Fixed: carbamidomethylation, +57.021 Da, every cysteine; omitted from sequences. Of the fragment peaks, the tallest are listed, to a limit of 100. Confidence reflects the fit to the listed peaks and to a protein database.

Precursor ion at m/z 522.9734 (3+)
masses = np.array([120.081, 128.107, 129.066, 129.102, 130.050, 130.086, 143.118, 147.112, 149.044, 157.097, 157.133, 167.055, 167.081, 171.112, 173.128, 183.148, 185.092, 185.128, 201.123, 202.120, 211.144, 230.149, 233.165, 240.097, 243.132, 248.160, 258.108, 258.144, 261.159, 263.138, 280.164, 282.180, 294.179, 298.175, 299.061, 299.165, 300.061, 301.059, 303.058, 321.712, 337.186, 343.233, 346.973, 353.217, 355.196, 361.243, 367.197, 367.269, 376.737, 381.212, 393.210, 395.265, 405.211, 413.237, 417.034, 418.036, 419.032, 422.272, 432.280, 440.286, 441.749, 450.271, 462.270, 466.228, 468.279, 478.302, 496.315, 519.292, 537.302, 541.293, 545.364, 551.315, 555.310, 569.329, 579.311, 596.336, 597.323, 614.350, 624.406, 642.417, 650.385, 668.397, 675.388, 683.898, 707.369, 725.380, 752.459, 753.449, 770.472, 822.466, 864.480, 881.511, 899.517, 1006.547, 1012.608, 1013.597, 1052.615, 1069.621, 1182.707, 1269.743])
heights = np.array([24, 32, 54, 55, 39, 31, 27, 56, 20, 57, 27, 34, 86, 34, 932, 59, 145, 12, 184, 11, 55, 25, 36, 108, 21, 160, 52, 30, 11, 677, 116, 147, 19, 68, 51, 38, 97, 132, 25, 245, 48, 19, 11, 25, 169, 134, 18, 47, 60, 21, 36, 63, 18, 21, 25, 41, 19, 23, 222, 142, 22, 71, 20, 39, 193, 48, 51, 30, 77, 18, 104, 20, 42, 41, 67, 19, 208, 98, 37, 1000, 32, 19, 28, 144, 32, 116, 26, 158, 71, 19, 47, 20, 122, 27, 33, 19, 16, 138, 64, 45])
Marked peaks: 147.112 (y1), 248.160 (y2), 361.243 (y3), 432.280 (y4), 545.364 (y5), 642.417 (y6), 321.712 (y6²⁺), 770.472 (y7), 899.517 (y8), 1012.608 (y9), 1069.621 (y10), 1182.707 (y11), 1269.743 (y12), 683.898 (y13²⁺), 201.123 (b2), 298.175 (b3), 555.310 (b6), 668.397 (b7), 129.102 (y1-H2O), 130.086 (y1-NH3), 230.149 (y2-H2O), 343.233 (y3-H2O), 624.406 (y6-H2O), 752.459 (y7-H2O), 753.449 (y7-NH3), 376.737 (y7-H2O²⁺), 881.511 (y8-H2O), 441.749 (y8-NH3²⁺), 675.388 (y13-NH3²⁺), 280.164 (b3-H2O), 367.197 (b4-H2O), 537.302 (b6-H2O), 650.385 (b7-H2O), 173.128 (a2), 143.118 (internal LG-CO), 157.097 (internal PS-CO), 157.133 (internal LA-CO), 167.081 (internal PS-H2O), 171.112 (internal LG), 183.148 (internal LP-CO), 185.092 (internal PS), 185.128 (internal LA), 211.144 (internal LP), 240.097 (internal EQ-H2O), 243.132 (internal LE), 258.108 (internal EQ), 258.144 (internal SLG), 282.180 (internal PLA), 355.196 (internal PSLG), 395.265 (internal PLAL), 413.237 (internal LGLE), 468.279 (internal PSLGL), 496.315 (internal PLALT), 597.323 (internal PSLGLE)
Matches:
- SLPSLGLEQPLALTK [secure]
Mods: none
Chemical formula: C71H123N17O22
Calculated mass: 1565.9029 Da
Intensity explained: 71%
Bonds covered: 13 of 14
Species: Homo sapiens
Neutral mass: 1565.898 Da
Residues the ladder does not order: S1-L2

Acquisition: organism=Homo sapiens. Acquired with HCD fragmentation.